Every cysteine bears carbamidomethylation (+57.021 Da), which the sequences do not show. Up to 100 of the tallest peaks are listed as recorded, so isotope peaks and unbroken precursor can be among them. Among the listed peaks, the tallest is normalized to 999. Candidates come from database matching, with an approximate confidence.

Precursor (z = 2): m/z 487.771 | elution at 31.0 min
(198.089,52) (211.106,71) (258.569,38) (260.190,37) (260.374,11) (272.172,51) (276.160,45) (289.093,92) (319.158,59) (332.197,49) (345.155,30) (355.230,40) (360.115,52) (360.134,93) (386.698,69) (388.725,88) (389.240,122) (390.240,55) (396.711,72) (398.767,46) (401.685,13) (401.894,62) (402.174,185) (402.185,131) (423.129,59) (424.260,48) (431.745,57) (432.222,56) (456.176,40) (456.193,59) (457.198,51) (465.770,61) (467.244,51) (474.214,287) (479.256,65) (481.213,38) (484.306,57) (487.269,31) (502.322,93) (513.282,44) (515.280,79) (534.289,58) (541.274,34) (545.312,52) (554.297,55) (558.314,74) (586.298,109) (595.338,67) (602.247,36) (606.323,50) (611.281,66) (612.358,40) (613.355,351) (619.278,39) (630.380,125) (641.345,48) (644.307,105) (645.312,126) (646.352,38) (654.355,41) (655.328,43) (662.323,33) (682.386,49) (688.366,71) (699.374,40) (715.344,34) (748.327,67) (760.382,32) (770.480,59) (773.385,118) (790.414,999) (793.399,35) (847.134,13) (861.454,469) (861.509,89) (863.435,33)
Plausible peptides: {"LACQLIEK": "99%"}
Mods: only the fixed ones | Molecular formula: C42H75N11O13S | Matched intensity: 46% | Bonds covered: 6 of 7 | Order not shown by the fragments: E7-K8
Fragment assignments:
276.160,y2
345.155,b3
355.230,int. QLI
360.134,int. ACQ
386.698,y6-H2O++
389.240,y3
390.240,y3 M+1
456.193,b4-NH3
479.256,prec-NH3++
484.306,y4-H2O
502.322,y4
586.298,b5
612.358,y5-H2O
613.355,y5-NH3
630.380,y5
699.374,b6
773.385,y6-NH3
790.414,y6
861.454,y7

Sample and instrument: Derived from Flavobacterium johnsoniae. The sample: medium: CYE medium. Proteins were digested with trypsin. The peptides were measured on timsTOF Pro.